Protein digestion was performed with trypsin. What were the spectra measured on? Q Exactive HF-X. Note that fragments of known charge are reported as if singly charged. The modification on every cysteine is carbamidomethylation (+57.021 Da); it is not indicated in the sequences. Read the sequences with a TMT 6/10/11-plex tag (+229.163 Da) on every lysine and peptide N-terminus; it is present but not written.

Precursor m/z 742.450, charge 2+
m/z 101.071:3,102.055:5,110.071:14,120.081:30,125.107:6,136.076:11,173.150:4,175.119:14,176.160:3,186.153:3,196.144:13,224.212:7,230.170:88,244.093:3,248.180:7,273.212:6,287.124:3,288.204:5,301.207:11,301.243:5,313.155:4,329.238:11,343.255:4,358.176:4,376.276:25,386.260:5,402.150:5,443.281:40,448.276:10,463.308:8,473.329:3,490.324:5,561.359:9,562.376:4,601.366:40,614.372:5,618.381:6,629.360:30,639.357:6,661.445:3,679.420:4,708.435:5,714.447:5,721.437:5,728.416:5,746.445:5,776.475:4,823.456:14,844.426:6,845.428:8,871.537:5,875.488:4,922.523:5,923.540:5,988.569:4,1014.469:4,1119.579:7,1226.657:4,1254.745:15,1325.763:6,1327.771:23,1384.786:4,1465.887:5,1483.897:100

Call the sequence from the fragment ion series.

At charge 2+, a precursor m/z of 742.450 gives a neutral mass of 1482.885 Da.

y ladder from the C-terminus, baseline water + proton = 19.018:
y1 376.276: +357.258 = K(+229.16)
y2 463.308: +87.032 = S
y3 562.376: +99.068 = V
y4 661.445: +99.069 = V
y5 776.475: +115.030 = D
y6 923.540: +147.065 = F
From the last y ion to the whole peptide (MH+): 560.35 = a gap (residues unknown)

The b ladder begins at 1.007 (a proton) and is read from the N-terminus:
b1 301.207: +300.200 = A with the terminal +229.16
b2 448.276: +147.069 = F
b3 561.359: +113.083 = L/I
b4 708.435: +147.076 = F
b5 823.456: +115.021 = D
b6 922.523: +99.067 = V
Step from the final b ion to the whole peptide (MH+ - H2O): 543.36 = a gap (residues unknown)

The peptide in the match is AFLFDVVSK, at 1482.885 Da by calculation. The masses do not tell L from I, so that choice is not read from the ladders.

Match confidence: secure
Peak annotations:
parent+: 1483.897
tag ion: 230.170
Imm-F: 120.081
y1+: 376.276
b5+: 823.456
b1+: 301.207
b2+: 448.276
b3+: 561.359
y2+: 463.308
a1+: 273.212
y6+: 923.540
b4+: 708.435
b6+: 922.523
y3+: 562.376
y5+: 776.475
y4+: 661.445